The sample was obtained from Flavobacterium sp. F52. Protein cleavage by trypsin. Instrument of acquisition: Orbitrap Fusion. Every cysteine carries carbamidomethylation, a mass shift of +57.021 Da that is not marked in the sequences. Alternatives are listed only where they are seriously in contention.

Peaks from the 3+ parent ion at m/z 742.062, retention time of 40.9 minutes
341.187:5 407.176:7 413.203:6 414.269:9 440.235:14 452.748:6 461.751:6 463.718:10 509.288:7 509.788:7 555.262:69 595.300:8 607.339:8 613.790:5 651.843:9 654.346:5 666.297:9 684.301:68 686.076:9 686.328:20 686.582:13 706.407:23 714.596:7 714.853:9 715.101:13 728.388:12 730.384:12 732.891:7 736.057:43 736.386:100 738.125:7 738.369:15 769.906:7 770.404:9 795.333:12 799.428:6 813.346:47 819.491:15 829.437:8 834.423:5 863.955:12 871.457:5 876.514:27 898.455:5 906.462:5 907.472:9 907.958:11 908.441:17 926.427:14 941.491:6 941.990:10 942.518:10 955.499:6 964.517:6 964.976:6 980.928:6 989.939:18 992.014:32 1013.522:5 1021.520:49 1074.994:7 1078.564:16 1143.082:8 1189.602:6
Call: QLTTLEHVLFGGFTHEPAVK
Match probability: 90%
Elemental formula: C103H158N26O29
Fragment assignments: y4+ at 414.269; b8-H2O++ at 452.748; b8++ at 461.751; b9-H2O++ at 509.288; b9-H2O++ M+1 at 509.788; y11++ at 595.300; y12++ at 651.843; precursor-H2O+++ at 736.057; precursor-NH3+++ at 736.386; y14++ at 769.906; y14++ M+1 at 770.404; y15++ at 834.423; y17++ at 941.491; y17++ M+1 at 941.990; y18++ at 992.014; y11+ at 1189.602